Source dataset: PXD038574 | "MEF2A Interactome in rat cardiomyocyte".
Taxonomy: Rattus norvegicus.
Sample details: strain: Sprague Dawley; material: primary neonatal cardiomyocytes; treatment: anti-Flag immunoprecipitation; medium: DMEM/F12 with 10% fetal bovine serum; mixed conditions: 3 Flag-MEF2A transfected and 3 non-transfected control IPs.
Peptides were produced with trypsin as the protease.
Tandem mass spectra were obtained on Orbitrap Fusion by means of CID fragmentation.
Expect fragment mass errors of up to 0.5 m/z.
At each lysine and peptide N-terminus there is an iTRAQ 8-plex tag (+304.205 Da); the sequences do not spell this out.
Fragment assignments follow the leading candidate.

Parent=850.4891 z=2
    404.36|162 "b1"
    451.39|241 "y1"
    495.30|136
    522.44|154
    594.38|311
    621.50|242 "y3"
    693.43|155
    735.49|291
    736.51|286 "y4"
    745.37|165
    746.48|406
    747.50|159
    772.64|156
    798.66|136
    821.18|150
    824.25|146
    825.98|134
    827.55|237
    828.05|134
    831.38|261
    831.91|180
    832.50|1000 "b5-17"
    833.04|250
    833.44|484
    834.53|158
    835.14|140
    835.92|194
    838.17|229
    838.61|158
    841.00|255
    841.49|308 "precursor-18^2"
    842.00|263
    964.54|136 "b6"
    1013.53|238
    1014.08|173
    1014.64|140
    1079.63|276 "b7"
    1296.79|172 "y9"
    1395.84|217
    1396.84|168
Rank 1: VINAFDDGLK, probable, 90%
Modifications: only the fixed ones
Calculated monoisotopic mass: 1698.9766 Da
Precursor error: -7.6 ppm
Intensity explained: 31%
Backbone bonds with an ion: 4 of 9
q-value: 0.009